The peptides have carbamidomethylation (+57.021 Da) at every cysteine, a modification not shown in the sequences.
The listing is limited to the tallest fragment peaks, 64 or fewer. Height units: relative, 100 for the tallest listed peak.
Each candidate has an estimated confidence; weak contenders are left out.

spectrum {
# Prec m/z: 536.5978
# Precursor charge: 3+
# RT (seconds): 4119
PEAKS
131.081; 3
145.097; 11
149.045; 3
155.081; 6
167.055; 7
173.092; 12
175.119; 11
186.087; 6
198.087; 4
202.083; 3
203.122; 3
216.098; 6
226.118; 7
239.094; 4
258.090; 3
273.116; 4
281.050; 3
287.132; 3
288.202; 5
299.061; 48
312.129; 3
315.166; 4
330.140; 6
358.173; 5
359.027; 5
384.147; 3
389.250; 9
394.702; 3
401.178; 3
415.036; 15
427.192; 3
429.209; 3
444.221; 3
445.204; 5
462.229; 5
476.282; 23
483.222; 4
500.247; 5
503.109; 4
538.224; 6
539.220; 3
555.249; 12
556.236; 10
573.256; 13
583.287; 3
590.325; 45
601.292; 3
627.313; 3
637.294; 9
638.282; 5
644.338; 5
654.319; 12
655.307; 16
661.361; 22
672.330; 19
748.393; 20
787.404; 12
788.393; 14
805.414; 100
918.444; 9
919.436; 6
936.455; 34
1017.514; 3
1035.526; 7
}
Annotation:
| m/z | ion |
|---|---|
| 145.097 | a2 |
| 155.081 | b2-H2O |
| 173.092 | b2 |
| 175.119 | y1 |
| 186.087 | internal AN |
| 198.087 | internal SQ-H2O |
| 202.083 | internal NS |
| 216.098 | internal SQ |
| 226.118 | b3-H2O |
| 287.132 | internal TAN |
| 288.202 | y2 |
| 312.129 | internal NSQ-H2O |
| 315.166 | internal SQV |
| 330.140 | internal NSQ |
| 358.173 | b4 |
| 389.250 | y3 |
| 394.702 | y8-NH3++ |
| 401.178 | internal ANSQ |
| 427.192 | b5-H2O |
| 429.209 | internal NSQV |
| 445.204 | b5 |
| 476.282 | y4 |
| 555.249 | b6-H2O |
| 556.236 | b6-NH3 |
| 573.256 | b6 |
| 590.325 | y5 |
| 644.338 | y6-NH3 |
| 654.319 | b7-H2O |
| 655.307 | b7-NH3 |
| 661.361 | y6 |
| 672.330 | b7 |
| 748.393 | y7 |
| 787.404 | y8-H2O |
| 788.393 | y8-NH3 |
| 805.414 | y8 |
| 918.444 | y9-H2O |
| 919.436 | y9-NH3 |
| 936.455 | y9 |
| 1017.514 | y10-H2O |
| 1035.526 | y10 |
Assignment: ATANSQVMGSANSTLR [0.99]
Elemental formula: C63H110N22O25S
Bonds covered: 13 of 15
Organism: Homo sapiens
Observed mass: 1606.772 Da
Order not shown by the fragments: A1-T2, A3-N4

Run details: This sample is of Homo sapiens origin. Digest: trypsin. Frag. method: HCD.